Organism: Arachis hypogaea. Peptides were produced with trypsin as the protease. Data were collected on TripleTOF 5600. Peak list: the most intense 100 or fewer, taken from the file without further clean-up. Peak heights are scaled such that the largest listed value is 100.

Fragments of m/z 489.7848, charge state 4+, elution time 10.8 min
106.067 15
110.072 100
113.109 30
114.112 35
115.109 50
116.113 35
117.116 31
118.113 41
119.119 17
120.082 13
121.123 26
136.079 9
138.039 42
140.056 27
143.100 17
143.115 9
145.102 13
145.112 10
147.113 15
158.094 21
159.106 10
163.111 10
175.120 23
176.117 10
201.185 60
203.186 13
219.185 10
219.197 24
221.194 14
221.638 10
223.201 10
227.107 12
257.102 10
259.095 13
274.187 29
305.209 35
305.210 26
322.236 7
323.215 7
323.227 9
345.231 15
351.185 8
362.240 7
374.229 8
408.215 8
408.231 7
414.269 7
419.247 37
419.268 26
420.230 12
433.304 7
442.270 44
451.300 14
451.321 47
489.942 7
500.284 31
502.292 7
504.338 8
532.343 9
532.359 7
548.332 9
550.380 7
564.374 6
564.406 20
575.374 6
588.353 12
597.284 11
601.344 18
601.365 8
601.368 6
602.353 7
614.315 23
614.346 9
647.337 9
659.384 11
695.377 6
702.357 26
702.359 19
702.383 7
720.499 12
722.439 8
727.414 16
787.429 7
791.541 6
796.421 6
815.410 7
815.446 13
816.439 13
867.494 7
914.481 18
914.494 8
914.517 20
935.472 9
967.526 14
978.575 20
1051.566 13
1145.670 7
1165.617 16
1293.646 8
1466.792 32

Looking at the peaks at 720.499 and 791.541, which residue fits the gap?
The gap comes to 71.042. The residue that fits is alanine (A), residue mass 71.037.

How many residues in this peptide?
12 residues.

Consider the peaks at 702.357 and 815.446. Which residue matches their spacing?
It works out to 113.089, which fits leucine or isoleucine (L/I) (residue mass 113.084).

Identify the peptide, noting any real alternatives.
(+304.21)-HMEIVHNAGVLK(+304.21) - 0.99

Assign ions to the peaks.
451.321 y1; 564.406 y2; 720.499 y4; 791.541 y5; 442.270 b1; 221.638 b1^2; 702.357 b3; 815.446 b4; 408.215 b4^2; 914.517 b5; 1051.566 b6; 1165.617 b7; 1293.646 b9; 647.337 b9^2; 274.187 y2-17^2; 414.269 a1; 978.575 p^2; 110.072 imm H; 113.109 tag reporter; 114.112 tag reporter; 115.109 tag reporter; 116.113 tag reporter; 117.116 tag reporter; 118.113 tag reporter; 119.119 tag reporter; 121.123 tag reporter

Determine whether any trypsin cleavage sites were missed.
No site was missed.

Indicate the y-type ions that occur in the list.
y1, y2, y4 and y5.

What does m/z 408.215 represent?
m/z 408.215 is assigned as b4^2, that is, the first 4 residues (HMEI), charge 2+.

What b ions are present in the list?
b1, b3, b4, b5, b6, b7 and b9.